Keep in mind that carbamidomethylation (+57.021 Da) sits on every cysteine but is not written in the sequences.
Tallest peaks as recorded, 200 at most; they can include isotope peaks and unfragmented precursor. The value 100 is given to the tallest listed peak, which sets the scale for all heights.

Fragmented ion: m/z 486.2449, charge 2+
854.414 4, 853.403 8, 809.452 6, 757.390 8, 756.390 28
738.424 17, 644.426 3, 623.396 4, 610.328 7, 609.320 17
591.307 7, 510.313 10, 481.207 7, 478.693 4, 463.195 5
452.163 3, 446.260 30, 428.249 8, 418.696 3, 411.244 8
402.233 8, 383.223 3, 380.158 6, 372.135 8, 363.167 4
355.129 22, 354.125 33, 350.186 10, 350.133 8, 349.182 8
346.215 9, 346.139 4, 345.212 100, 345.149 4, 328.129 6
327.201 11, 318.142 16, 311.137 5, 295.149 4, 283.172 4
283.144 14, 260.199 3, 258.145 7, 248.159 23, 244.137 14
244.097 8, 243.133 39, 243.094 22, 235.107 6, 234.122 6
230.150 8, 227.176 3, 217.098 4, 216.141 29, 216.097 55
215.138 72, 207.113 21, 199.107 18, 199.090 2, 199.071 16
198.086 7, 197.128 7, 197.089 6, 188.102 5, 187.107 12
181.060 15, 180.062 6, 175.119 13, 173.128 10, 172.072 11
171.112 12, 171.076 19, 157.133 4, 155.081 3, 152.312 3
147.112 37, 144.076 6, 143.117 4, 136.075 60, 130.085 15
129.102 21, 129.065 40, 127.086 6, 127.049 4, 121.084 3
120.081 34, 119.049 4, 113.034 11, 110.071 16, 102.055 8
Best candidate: TNFYTPTK
How sure: 99%
Modified residues: none | Chemical formula: C45H66N10O14 | Precursor mass error: -0.8 ppm | Explained intensity: 48% | Backbone bonds with an ion: 6 of 7 | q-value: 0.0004 | Protein match: NAD-specific glutamate dehydrogenase (DASC09_004470, A0AAV5QET8) | Protein positions: 597-604 | Stretches of unproven order: T1-N2
Matched peaks: 147.112 [y1], 248.159 [y2], 345.212 [y3], 446.260 [y4], 609.320 [y5], 756.390 [y6], 216.097 [b2], 363.167 [b3], 129.102 [y1-H2O], 130.085 [y1-NH3], 230.150 [y2-H2O], 327.201 [y3-H2O], 428.249 [y4-H2O], 591.307 [y5-H2O], 853.403 [y7-NH3], 198.086 [b2-H2O], 199.071 [b2-NH3], 346.139 [b3-NH3], 188.102 [a2], 171.112 [int(TP-CO)], 199.107 [int(TP)], 283.144 [int(FY-CO)], 311.137 [int(FY)], 120.081 [immonium F], 136.075 [immonium Y], 121.084 [immonium F 13C], 199.090 [b2-H2O 13C], 217.098 [b2 13C], 346.215 [y3 13C], 610.328 [y5 13C], 757.390 [y6 13C], 854.414 [y7-NH3 13C]

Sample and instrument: Species: Saccharomycopsis capsularis. Sample conditions: strain: CBS 5064; material: cells; treatment: sporulation conditions; medium: YM agar; time: 24 days at 25 °C. Digestion protease: trypsin. The mass spectrometer used was Q Exactive, with HCD as the fragmentation method.